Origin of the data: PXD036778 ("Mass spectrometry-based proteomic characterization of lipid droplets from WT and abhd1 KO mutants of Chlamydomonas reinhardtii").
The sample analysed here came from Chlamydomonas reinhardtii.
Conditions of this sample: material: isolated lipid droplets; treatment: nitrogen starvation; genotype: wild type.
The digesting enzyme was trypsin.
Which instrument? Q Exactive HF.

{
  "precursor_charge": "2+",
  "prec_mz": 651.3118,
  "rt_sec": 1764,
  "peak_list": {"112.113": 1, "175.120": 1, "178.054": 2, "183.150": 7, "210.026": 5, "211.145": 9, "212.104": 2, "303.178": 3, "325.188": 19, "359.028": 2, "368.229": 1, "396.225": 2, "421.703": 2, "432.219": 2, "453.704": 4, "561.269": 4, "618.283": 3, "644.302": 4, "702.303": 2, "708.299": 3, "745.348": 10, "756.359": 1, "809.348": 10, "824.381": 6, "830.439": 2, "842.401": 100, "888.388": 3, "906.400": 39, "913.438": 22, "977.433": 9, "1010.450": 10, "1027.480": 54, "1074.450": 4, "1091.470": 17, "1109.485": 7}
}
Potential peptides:
* [Delta:H(2)C(2)]-LANAPTM[Oxidation]EEQR (0.85)
Modified residues: an acetaldehyde adduct on the N-terminus and oxidation on M7 | Monoisotopic mass: 1300.6082 Da | Mass error: +0.7 ppm | Share of listed intensity explained: 86% | Bonds covered: 9 of 10 | Organism: Chlamydomonas reinhardtii | Neutral mass: 1300.609 Da | Stretches of unproven order: L1-A2
Fragment ions:
842.401: y7-CH4SO
1027.480: y9-CH4SO
906.400: y7
913.438: y8-CH4SO
325.188: b3
809.348: y6
745.348: y6-CH4SO
977.433: y8
211.145: b2
1109.485: b10-H2O
183.150: a2
453.704: y7^2
561.269: y4
1074.450: y9-NH3
644.302: y5-CH4SO
303.178: y2
888.388: y7-H2O
708.299: y5
396.225: b4
421.703: y7-CH4SO^2
432.219: y3
175.120: y1
112.113: a1
368.229: a4